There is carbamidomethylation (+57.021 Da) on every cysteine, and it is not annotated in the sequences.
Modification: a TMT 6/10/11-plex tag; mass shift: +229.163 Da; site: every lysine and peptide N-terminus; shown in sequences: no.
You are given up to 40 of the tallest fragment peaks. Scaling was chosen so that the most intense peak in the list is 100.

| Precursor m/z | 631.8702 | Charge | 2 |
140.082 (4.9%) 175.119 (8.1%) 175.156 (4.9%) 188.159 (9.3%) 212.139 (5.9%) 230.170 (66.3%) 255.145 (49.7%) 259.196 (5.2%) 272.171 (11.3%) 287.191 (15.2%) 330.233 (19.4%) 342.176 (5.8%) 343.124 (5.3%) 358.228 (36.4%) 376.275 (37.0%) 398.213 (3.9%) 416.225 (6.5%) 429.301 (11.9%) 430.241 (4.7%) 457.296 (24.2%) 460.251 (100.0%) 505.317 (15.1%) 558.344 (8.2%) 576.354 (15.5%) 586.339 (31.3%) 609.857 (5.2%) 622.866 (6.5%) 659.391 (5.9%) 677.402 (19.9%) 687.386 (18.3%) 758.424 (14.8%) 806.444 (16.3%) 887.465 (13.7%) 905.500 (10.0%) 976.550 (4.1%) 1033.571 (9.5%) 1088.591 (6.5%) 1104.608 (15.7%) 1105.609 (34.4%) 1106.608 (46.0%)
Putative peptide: GAVETAEK
Match probability: 99%
Mods: only the fixed ones | Precursor error: -2.0 ppm | Explained intensity: 53% | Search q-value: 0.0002
Peak identities: 230.170 -> tag ion | 259.196 -> a1 | 287.191 -> b1 | 330.233 -> a2 | 358.228 -> b2 | 376.275 -> y1 | 429.301 -> a3 | 457.296 -> b3 | 505.317 -> y2 | 558.344 -> y3-H2O | 576.354 -> y3 | 586.339 -> b4 | 622.866 -> parent-H2O^2 | 659.391 -> y4-H2O | 677.402 -> y4 | 687.386 -> b5 | 758.424 -> b6 | 806.444 -> y5 | 887.465 -> b7 | 976.550 -> y7

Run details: Proteolysis: trypsin.